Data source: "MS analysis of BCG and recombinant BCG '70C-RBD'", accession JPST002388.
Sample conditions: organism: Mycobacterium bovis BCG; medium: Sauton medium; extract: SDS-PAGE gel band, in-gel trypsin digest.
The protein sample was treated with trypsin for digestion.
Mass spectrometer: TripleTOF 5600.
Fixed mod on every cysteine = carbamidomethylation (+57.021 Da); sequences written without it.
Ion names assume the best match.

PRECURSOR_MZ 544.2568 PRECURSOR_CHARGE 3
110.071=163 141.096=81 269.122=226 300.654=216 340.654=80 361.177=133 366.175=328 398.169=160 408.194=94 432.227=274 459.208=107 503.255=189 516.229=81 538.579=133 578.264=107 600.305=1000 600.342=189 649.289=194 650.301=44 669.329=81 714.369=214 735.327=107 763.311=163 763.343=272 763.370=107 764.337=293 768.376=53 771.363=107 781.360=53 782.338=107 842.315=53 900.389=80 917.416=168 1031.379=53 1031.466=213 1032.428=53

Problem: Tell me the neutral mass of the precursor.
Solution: Taking the proton mass 1.00728 off the m/z and then multiplying by 3 gives 1629.749 Da.

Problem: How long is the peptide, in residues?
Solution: Residues: 16.

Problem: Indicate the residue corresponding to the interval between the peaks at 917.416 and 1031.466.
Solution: The gap comes to 114.050. The residue that fits is asparagine (N), residue mass 114.043.

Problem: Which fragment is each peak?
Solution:
361.18  y3
432.23  y4
503.26  y5
600.31  y6
300.65  y6^2
771.36  y8
366.18  b3
578.26  b5
649.29  b6
763.34  b7
917.42  b9
459.21  b9^2
1031.47  b10
516.23  b10^2
900.39  b9-17
538.58  precursor-17^3
269.12  internal NPG
110.07  Imm-H

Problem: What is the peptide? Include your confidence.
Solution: DLHPDANPGNPAAGER (0.99)

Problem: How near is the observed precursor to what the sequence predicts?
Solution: Compared with the calculated m/z (544.2571), the error amounts to -0.6 ppm.

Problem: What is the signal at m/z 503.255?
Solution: It is y5 at m/z 503.255: the last 5 residues (AAGER), charge 1+.

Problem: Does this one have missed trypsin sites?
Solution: None present.